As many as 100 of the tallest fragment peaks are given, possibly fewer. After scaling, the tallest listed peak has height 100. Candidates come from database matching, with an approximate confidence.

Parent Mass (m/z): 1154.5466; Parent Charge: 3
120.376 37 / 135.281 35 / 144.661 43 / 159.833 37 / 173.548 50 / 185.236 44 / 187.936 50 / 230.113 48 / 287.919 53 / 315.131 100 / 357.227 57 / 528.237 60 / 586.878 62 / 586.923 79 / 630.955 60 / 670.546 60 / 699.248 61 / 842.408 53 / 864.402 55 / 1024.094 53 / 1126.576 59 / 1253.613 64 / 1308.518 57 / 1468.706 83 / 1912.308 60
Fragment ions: 842.408 is y15²⁺, 1253.613 is y23²⁺, 315.131 is b4, 528.237 is b6 +VN
Leading candidate: AGADVNAQTQTGDTALTYAC[Carbamidomethyl]ENGHTDVADLLLR - about even, 60%
Observed mass: 3460.618 Da

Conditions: Proteins were subjected to digestion with trypsin. Instrument = Orbitrap Fusion.